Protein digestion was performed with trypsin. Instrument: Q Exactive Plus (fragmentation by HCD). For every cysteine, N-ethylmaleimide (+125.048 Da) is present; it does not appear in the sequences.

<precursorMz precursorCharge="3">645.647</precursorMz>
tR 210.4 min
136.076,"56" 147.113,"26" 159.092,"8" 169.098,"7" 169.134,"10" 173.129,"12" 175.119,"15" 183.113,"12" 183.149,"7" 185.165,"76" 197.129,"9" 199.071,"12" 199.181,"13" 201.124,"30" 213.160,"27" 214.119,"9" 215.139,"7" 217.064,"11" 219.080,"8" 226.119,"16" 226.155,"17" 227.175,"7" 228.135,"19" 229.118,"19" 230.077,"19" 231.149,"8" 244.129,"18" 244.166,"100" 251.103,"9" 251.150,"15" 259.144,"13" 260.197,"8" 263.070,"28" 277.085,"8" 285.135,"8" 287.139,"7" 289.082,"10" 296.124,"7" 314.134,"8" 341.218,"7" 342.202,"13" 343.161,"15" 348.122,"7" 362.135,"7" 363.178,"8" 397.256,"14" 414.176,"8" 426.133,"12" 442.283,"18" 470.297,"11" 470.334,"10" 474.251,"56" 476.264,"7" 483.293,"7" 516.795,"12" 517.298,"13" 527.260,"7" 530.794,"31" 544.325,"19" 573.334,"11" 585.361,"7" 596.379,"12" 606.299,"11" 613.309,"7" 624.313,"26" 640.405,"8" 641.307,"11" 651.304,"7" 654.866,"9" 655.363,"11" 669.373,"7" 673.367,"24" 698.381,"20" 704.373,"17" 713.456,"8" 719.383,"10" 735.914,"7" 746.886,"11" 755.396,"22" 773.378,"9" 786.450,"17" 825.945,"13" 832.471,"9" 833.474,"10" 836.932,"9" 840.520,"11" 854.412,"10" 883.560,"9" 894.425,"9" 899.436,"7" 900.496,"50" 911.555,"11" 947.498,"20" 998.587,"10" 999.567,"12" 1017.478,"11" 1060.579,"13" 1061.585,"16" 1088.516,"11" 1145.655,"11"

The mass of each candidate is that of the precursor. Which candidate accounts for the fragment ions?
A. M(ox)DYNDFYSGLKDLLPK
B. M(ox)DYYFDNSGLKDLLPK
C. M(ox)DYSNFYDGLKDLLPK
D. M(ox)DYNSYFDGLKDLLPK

Choice D (M(ox)DYNSYFDGLKDLLPK). Matching b and y ions: 12 for A, 11 for B, 13 for C and 16 for D.

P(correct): 99%
Marked peaks: y1 = 147.113, y2 = 244.166, y4 = 470.334, y5 = 585.361, y6 = 713.456, y8 = 883.560, y8^2 = 442.283, y9 = 998.587, y10 = 1145.655, y10^2 = 573.334, y11^2 = 654.866, y12^2 = 698.381, y13^2 = 755.396, y14^2 = 836.932, b2 = 263.070, b3 = 426.133, y2-H2O = 226.155, y13-NH3^2 = 746.886, b2-CH4SO = 199.071, b3-CH4SO = 362.135, p-CH4SO^3 = 624.313, DLL internal = 342.202, LKDL internal = 470.297, imm Y = 136.076, y11^2 M+1 = 655.363